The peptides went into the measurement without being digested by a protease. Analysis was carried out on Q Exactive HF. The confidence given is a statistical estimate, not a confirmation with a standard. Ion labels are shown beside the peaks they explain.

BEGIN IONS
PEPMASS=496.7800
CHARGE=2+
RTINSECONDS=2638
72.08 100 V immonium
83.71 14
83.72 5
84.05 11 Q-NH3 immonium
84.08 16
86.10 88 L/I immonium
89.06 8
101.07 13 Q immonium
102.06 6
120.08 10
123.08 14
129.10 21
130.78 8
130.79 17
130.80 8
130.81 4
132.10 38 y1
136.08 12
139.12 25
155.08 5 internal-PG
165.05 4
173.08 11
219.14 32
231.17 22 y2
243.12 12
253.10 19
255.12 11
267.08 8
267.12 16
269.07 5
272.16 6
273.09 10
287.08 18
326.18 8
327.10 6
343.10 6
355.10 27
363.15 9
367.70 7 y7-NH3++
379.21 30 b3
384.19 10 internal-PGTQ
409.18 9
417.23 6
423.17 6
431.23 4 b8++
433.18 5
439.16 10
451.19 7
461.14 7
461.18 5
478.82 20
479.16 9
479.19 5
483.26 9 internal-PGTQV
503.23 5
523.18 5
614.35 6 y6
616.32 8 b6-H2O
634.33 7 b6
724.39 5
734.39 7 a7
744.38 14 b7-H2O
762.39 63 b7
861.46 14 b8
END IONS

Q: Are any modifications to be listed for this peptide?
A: None to report.

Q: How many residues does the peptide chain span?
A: Its length is 9 residues.

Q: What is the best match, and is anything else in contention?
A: IQHPGTQVL
ID confidence: confident, 98%

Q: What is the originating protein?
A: E3 ubiquitin-protein ligase UBR4 (UBR4, Q5T4S7), residues 4731 to 4739.